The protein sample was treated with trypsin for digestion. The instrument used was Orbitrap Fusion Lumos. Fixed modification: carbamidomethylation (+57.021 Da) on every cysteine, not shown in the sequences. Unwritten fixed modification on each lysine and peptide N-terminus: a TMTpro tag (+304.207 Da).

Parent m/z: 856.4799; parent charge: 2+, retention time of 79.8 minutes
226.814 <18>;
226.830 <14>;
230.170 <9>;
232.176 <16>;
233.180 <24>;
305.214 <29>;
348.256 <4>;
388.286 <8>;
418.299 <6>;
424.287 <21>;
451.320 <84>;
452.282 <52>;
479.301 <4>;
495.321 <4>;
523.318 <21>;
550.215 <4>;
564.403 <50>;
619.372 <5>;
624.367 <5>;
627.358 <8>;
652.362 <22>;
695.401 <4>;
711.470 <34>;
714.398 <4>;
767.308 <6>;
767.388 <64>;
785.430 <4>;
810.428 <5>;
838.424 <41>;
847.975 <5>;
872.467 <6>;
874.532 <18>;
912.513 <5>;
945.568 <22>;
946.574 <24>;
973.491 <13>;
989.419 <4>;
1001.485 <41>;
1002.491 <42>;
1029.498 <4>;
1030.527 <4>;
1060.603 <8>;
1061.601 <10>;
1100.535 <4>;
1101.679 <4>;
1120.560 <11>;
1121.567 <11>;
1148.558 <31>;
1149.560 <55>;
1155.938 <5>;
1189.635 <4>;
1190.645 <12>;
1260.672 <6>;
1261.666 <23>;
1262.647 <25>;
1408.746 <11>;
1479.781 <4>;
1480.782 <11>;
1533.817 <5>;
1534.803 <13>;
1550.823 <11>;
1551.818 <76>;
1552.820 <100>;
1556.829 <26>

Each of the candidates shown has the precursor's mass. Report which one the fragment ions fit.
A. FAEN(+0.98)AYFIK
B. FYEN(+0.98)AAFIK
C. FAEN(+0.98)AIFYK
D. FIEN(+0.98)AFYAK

A = FAEN(+0.98)AYFIK. Ion types: b and y; matched: 15 for A, 8 for B, 12 for C and 4 for D.

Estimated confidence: high
What each peak is: y1+ at 451.320, y2+ at 564.403, y3+ at 711.470, y4+ at 874.532, y5+ at 945.568, y6+ at 1060.603, y7+ at 1189.635, y8+ at 1260.672, b1+ at 452.282, b2+ at 523.318, b3+ at 652.362, b4+ at 767.388, b5+ at 838.424, b6+ at 1001.485, b7+ at 1148.558, a1+ at 424.287, a2+ at 495.321, a3+ at 624.367, a5+ at 810.428, a6+ at 973.491, a7+ at 1120.560, prec-NH3++ at 847.975, whole tag at 305.214, y5+ isotope at 946.574, b6+ isotope at 1002.491, y6+ isotope at 1061.601, a7+ isotope at 1121.567